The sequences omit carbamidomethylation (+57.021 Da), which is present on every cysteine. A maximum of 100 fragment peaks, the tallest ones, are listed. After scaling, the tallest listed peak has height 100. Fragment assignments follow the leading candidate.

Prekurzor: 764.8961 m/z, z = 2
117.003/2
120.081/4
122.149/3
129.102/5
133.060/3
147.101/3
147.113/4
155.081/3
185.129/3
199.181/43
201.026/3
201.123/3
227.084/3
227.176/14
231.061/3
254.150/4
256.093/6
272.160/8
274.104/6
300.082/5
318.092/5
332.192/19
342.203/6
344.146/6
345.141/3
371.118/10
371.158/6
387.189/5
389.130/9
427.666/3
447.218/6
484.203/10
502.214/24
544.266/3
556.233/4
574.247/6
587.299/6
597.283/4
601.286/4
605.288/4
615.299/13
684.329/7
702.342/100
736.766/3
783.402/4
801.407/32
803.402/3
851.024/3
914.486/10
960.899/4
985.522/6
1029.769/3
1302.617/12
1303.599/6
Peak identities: 147.113 y1 +K, 332.192 y3 +GQ, 447.218 y4 +D, 605.288 y6 +GT, 702.342 y7 +P, 801.407 y8 +V, 914.486 y9 +I, 985.522 y10 +A, 1302.617 y13 +DDS, 227.176 b2 +IL, 342.203 b3 +D, 544.266 b5 +DS, 615.299 b6 +A, 129.102 y1-H2O, 684.329 y7-H2O, 783.402 y8-H2O, 597.283 b6-H2O, 199.181 a2, 587.299 a6, 155.081 int(PG), 185.129 int(AI), 231.061 int(DD), 254.150 int(VPG), 256.093 int(DSA-H2O), 272.160 int(SAI), 274.104 int(DSA), 300.082 int(DDS-H2O), 318.092 int(DDS), 344.146 int(LDD), 371.158 int(PGTD), 387.189 int(DSAI), 389.130 int(DDSA), 556.233 int(PGTDGQ)
Leading candidate: ILDDSAIVPGTDGQK
Confidence in the match: 99%
Modified residues: none | Molecular formula: C65H109N17O25 | Theoretical neutral mass: 1527.7781 Da | Precursor error: -0.3 ppm | Matched intensity: 78% | Backbone bonds with an ion: 10 of 14 | Precursor neutral mass: 1527.778 Da | Cleavage: one end was not made by the enzyme

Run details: Cleavage enzyme: trypsin. Spectra were recorded on Q Exactive HF using HCD fragmentation.